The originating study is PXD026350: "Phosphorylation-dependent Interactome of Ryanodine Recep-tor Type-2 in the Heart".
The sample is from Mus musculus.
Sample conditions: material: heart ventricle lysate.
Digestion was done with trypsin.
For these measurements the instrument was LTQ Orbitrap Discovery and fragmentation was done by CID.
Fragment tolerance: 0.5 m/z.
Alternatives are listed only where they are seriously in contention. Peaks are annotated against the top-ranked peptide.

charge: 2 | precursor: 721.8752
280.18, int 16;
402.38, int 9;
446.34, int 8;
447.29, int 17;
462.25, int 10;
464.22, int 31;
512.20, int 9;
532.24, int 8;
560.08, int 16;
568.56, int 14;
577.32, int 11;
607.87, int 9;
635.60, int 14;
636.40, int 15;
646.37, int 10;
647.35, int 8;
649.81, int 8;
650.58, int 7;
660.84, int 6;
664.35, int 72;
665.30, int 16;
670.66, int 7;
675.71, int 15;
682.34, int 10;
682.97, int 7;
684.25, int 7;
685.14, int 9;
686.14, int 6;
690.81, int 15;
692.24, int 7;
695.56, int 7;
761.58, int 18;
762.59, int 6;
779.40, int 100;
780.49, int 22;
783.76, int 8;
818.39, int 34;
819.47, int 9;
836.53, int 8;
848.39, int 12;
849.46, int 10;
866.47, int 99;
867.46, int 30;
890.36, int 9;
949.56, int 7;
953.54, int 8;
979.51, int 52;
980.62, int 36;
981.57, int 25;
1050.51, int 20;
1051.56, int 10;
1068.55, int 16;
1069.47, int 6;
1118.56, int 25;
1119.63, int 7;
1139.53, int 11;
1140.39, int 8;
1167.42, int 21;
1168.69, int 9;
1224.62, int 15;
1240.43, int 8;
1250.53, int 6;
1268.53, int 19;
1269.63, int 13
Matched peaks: 280.18: a2, 447.29: b3-NH3, 462.25: y4, 464.22: b3, 568.56: y10 2+, 577.32: b4, 636.40: a5, 646.37: b5-H2O, 649.81: y11 2+, 664.35: b5, 682.34: y6, 779.40: y7, 780.49: y7 13C, 818.39: b7, 819.47: b7 13C, 848.39: y8-H2O, 866.47: y8, 867.46: y8 13C, 953.54: a8, 979.51: y9, 980.62: y9 13C, 1050.51: b9-H2O, 1051.56: b9-H2O 13C, 1068.55: b9, 1069.47: b9 13C, 1118.56: y10-NH3, 1119.63: y10-NH3 13C, 1139.53: a10, 1250.53: b11-H2O, 1268.53: b11, 1269.63: b11 13C
Sequences that fit:
- (cam)-SYRISPGYSVTR [very likely]
Modified residues: carbamidomethylation on the N-terminus
Elemental formula: C63H99N19O20
Theoretical neutral mass: 1441.7314 Da
Explained intensity: 68%
Cleavages seen: 10 of 11
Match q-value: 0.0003